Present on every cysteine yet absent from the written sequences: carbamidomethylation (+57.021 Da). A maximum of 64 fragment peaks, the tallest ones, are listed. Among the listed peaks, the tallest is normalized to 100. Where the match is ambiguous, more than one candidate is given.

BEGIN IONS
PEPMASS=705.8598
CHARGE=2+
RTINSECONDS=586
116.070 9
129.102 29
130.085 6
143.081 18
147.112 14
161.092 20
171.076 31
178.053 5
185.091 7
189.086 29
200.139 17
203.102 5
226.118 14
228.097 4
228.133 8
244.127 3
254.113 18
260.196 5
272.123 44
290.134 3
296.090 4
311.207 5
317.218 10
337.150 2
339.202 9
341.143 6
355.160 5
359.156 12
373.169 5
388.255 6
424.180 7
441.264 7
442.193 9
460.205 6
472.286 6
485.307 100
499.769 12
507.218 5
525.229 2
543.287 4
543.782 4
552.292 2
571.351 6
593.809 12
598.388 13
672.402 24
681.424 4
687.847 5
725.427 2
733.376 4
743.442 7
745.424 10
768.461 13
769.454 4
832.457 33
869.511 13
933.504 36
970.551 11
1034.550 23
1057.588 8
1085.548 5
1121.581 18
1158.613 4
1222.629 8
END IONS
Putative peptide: STTSTTSM[+15.9949]IPAGLK
P(correct): 99%
Competing matches: none
PTMs: oxidation on M8; Theoretical neutral mass: 1409.7072 Da; Precursor error: -1.5 ppm; Bonds covered: 12 of 13; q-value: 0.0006; Organism: Dictyostelium discoideum; Residues whose order the peaks leave open: S1-T2
Fragment assignments:
129.102,y1-H2O
130.085,y1-NH3
147.112,y1
161.092,a2
171.076,b2-H2O
185.091,internal TT-H2O
189.086,b2
203.102,internal TT
226.118,internal PAG
260.196,y2
272.123,b3-H2O
290.134,b3
317.218,y3
339.202,internal IPAG
359.156,b4-H2O
388.255,y4
460.205,b5-H2O
485.307,y5
552.292,y11-H2O(2+)
598.388,y6
681.424,y7-CH4SO
745.424,y7
768.461,y8-CH4SO
832.457,y8
869.511,y9-CH4SO
933.504,y9
970.551,y10-CH4SO
1034.550,y10
1057.588,y11-CH4SO
1121.581,y11
1222.629,y12

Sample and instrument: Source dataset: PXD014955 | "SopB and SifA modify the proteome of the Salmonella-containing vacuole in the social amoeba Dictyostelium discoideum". Organisms in this study: Dictyostelium discoideum and Salmonella enterica subsp. enterica serovar Typhimurium str. 14028S. Vacuole-enriched fractions run on NuPAGE 4-12% gel, each lane cut into 10 slices, reduced, alkylated, in-gel trypsin digestion, C18 desalting; nano-LC (EASY-nLC 1000, 15 cm C18, 30 min gradient) on Q Exactive Plus, DDA top-10 HCD. Digestion enzyme: trypsin. Note that fragmentation was by HCD.